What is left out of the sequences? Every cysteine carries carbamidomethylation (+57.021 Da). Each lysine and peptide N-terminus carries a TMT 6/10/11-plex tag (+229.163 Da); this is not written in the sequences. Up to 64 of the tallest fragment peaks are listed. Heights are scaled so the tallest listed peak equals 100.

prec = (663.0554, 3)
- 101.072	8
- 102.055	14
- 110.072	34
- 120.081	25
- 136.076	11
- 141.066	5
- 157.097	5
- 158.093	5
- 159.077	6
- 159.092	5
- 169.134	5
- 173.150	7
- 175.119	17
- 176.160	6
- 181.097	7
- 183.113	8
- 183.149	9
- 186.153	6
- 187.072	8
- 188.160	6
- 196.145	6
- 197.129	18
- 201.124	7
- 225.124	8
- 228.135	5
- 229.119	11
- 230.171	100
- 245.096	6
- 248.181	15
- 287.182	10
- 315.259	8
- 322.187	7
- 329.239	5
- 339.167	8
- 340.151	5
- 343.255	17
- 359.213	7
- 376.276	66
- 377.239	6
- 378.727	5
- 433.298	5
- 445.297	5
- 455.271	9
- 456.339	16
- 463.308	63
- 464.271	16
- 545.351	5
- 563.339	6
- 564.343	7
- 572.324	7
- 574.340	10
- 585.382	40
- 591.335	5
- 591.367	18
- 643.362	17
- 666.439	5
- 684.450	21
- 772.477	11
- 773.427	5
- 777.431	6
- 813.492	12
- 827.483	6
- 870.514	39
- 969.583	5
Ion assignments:
- y1, 376.28
- y2, 463.31
- y3, 591.37
- y5, 777.43
- b1, 343.26
- b2, 456.34
- b3, 585.38
- b4, 684.45
- b5, 813.49
- b6, 870.51
- b7, 969.58
- y2-H2O, 445.30
- y3-NH3, 574.34
- y3-H2O²⁺, 287.18
- b4-H2O, 666.44
- a1, 315.26
- internal GV, 157.10
- internal EG-CO, 159.08
- internal EG, 187.07
- internal EV-CO, 201.12
- internal VQ, 228.14
- internal EV, 229.12
- immonium Q, 101.07
- immonium E, 102.06
- tag ion, 230.17
Best hit: LLEVEGVQLDAQSK (confidence 99%)
Mods: only the fixed ones | Formula: C82[13C]8H153N19[15N]2O28 | Monoisotopic mass: 1986.1403 Da | Explained intensity: 59% | Bonds covered: 11 of 13 | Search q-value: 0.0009

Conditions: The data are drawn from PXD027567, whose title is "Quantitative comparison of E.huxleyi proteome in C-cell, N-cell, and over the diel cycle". Origin (species): Emiliania huxleyi. Cleaved with trypsin. Instrument: Q Exactive HF (fragmentation by HCD).